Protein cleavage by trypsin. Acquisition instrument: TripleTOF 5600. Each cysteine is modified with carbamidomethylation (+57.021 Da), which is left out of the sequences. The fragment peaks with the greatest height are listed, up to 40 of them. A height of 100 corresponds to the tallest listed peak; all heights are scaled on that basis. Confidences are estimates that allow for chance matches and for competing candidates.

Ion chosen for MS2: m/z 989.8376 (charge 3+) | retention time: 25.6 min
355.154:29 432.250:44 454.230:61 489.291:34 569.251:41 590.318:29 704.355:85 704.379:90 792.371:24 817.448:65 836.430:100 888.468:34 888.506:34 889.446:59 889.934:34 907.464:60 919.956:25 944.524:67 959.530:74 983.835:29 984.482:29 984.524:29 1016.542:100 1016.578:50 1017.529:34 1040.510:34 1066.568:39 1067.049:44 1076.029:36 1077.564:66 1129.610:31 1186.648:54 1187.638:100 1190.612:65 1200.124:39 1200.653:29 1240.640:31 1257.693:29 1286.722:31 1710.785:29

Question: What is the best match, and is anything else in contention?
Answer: VDPAADPAVAGLLGCGVM(ox)AGLGAAINTGGVTR [almost certain]

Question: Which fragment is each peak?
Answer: 432.250 = y(4) | 454.230 = b(5) | 489.291 = y(5) | 569.251 = b(6) | 590.318 = y(6) | 704.379 = y(7) | 817.448 = y(8) | 836.430 = b(9) | 888.506 = y(9) | 889.446 = y(19)^2 | 889.934 = y(19)^2+i | 907.464 = b(10) | 959.530 = y(10) | 983.835 = parent-18^3 | 1016.542 = y(11) | 1017.529 = y(11)+i | 1066.568 = y(23)^2 | 1077.564 = b(12) | 1129.610 = y(12) | 1186.648 = y(13) | 1190.612 = b(13) | 1200.124 = y(26)^2 | 1240.640 = y(14)-17 | 1257.693 = y(14) | 1710.785 = b(18)

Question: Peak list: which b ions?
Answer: b5, b6, b9, b10, b12, b13 and b18.

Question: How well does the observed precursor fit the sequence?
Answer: Taking 989.8391 as the calculated m/z, the error equals -1.5 ppm.